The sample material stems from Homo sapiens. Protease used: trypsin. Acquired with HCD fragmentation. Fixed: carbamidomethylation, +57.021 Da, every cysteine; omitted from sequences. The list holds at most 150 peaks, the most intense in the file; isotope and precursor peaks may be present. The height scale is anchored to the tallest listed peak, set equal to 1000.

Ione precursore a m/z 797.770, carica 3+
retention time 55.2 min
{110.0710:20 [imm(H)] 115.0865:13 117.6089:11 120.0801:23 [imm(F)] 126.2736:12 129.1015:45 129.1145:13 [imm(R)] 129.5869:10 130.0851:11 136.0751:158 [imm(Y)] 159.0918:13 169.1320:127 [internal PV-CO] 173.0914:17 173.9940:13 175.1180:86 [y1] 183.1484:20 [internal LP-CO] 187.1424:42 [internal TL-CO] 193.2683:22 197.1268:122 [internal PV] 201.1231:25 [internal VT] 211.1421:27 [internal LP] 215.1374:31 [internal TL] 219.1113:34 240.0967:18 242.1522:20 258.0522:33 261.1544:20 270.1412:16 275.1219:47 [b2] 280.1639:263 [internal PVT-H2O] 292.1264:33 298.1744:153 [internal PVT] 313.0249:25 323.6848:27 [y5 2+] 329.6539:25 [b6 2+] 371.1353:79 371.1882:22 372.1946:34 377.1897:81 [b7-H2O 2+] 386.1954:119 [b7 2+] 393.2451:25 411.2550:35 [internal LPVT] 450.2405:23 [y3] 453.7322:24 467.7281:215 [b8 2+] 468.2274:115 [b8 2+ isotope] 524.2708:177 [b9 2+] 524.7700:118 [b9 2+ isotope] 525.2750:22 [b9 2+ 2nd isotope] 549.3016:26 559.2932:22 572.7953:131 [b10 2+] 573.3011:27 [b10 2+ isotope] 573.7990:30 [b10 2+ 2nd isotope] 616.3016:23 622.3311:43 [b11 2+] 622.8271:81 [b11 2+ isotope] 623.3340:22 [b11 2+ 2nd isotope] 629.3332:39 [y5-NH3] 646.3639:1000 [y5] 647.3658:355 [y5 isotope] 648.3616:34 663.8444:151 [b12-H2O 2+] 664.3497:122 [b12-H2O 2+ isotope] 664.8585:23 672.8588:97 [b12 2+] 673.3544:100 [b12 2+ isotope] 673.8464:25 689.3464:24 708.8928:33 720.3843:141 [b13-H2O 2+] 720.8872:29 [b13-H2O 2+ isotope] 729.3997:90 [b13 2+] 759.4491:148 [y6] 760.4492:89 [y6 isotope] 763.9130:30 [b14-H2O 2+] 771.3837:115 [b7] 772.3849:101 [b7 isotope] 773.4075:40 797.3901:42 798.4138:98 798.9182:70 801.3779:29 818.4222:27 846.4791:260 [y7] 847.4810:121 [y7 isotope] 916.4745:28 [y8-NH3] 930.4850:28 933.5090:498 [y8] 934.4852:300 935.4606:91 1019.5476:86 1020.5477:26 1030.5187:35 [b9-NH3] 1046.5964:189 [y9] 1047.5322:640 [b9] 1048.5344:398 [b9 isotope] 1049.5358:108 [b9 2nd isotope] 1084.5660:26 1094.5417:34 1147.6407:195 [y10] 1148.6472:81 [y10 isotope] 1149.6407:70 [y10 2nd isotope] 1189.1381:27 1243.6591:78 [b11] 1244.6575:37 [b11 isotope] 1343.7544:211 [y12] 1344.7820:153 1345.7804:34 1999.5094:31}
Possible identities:
1. HHGPQTLYLPVTLSSIPVFQR isolated at M+1: 90%
Elemental formula: C111H172N30O29; Monoisotopic mass: 2389.2906 Da; Explained intensity: 81%; Protein: Neutral alpha-glucosidase AB (GANAB, Q14697); Species: Homo sapiens; Observed mass: 2390.288 Da (M+1 peak)